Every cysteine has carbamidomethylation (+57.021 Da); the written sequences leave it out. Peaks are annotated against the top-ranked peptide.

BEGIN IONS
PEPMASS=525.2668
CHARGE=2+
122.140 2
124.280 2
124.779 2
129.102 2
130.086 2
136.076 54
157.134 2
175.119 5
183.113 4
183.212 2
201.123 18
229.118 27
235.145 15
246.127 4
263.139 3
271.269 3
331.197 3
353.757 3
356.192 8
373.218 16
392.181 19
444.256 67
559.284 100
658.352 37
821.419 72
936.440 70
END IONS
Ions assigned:
175.119 y1
373.218 y3
444.256 y4
559.284 y5
658.352 y6
821.419 y7
936.440 y8
229.118 b2
392.181 b3
356.192 y3-NH3
201.123 a2
235.145 int YV-CO
263.139 int YV
136.076 imm. Y
Leading candidate: IDYVDAPTR
Estimated confidence: 99%
Not ruled out: none found
Modified residues: none | Formula: C46H72N12O16 | Calculated monoisotopic mass: 1048.5189 Da | Mass error: +0.1 ppm | Explained intensity: 95% | Backbone bonds with an ion: 7 of 8 | Order taken from the database: P7-T8

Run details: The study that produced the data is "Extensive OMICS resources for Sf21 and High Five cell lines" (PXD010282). The study's record names Spodoptera frugiperda and Trichoplusia ni. Digestion enzyme: trypsin. The software merged each recognised isotope cluster into one peak at charge 1.